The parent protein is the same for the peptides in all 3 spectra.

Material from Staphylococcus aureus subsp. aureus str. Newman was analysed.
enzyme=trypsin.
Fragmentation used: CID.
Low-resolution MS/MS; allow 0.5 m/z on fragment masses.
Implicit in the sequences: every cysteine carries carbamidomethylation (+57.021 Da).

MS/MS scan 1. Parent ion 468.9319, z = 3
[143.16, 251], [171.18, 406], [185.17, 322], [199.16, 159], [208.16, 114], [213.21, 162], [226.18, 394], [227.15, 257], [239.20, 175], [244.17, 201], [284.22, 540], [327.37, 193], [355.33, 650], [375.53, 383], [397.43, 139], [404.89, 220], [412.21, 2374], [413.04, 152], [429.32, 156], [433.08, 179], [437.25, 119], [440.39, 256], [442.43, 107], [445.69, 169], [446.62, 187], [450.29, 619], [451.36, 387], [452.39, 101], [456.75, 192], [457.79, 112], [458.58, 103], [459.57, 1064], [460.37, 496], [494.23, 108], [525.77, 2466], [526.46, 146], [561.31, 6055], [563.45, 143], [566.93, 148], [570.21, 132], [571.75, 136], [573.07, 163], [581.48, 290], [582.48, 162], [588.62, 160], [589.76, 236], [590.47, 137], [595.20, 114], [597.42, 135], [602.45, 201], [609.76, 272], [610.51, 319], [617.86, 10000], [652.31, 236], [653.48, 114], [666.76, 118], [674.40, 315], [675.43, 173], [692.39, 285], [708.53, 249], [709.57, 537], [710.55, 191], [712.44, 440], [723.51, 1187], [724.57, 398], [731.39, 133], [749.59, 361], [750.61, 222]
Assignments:
  143.16 a2
  171.18 b2
  226.18 y2
  284.22 b3
  355.33 b4
  404.89 y7^2+
  412.21 y11^3+
  525.77 y9^2+
  561.31 y10^2+
  617.86 y11^2+
  674.40 y12^2+
Proposed peptides:
- GLLAIESVR(+10.01)DDAK(+8.01) (prob. 99%)

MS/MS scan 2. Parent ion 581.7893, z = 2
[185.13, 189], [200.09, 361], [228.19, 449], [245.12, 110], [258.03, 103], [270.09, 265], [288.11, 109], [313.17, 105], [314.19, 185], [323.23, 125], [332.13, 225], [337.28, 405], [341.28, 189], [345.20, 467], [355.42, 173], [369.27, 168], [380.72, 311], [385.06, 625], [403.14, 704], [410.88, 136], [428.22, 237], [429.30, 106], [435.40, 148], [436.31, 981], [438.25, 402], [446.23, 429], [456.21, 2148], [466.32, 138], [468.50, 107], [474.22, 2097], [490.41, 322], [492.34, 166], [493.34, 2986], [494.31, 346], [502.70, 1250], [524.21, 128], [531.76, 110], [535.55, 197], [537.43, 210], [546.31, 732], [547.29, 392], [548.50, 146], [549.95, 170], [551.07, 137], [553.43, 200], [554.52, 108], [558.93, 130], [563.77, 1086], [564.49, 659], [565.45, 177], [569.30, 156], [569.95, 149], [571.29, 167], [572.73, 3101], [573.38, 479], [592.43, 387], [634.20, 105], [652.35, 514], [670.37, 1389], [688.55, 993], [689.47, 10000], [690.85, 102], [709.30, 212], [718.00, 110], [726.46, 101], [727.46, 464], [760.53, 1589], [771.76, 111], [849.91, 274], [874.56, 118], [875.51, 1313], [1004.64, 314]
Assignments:
  270.09 b3-H2O
  345.20 y7^2+
  380.72 y8^2+
  385.06 b4-H2O
  403.14 b4
  436.31 y4
  438.25 y9^2+
  446.23 a5
  456.21 b5-H2O
  474.22 b5
  493.34 y5
  494.31 y5 iso1
  502.70 y10^2+
  546.31 y11^2+
  572.73 precursor-H2O^2+
  592.43 y6
  652.35 b7-H2O
  670.37 b7
  689.47 y7
  709.30 b8-H2O
  727.46 b8
  760.53 y8
  875.51 y9
  1004.64 y10
Proposed peptides:
- ASEDAPVGPGPR(+10.01) (prob. 99%)

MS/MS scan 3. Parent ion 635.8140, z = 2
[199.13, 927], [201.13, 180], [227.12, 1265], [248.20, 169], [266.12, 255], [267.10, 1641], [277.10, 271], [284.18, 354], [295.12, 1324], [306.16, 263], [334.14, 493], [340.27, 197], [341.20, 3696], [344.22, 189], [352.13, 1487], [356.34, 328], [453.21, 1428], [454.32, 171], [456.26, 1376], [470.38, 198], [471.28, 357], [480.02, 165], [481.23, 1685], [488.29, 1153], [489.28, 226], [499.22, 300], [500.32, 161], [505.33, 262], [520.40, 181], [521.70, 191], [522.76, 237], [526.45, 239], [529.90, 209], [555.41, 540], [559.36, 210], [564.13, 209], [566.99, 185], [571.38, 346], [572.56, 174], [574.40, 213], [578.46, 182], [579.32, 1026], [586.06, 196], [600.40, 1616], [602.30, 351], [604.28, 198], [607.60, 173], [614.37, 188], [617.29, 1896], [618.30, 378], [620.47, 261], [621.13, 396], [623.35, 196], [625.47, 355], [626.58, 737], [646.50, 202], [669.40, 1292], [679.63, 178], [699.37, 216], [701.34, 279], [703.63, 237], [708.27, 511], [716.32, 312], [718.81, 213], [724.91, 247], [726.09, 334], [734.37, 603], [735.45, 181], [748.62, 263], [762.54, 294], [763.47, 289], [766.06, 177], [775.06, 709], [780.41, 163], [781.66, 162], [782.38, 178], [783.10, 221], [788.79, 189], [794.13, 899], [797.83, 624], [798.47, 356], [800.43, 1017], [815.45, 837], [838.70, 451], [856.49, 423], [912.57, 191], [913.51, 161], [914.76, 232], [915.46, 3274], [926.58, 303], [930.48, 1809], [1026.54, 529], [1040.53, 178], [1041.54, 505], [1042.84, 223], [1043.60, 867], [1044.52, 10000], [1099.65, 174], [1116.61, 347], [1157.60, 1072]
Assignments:
  199.13 a2
  227.12 b2
  341.20 y2
  356.34 b3
  453.21 b4-H2O
  454.32 b4-H2O iso1
  456.26 y3
  471.28 b4
  522.76 y8^2+
  555.41 y4
  579.32 y9^2+
  602.30 b5
  669.40 y5
  699.37 b6-NH3
  716.32 b6
  798.47 b7-NH3
  800.43 y6
  815.45 b7
  915.46 y7
  930.48 b8
  1026.54 y8-H2O
  1044.52 y8
  1116.61 b9
  1157.60 y9
Proposed peptides:
- ILEDMNVDWK(+8.01) (prob. 99%)

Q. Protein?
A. Putative dipeptidase SAV1751 (SAV1751, Q7A2R1).

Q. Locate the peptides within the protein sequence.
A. GLLAIESVRDDAK (19-31), ASEDAPVGPGPR (32-43), ILEDMNVDWK (129-138).

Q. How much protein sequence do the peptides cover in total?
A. The peptides include 35 of the 469 residues of the protein (7%).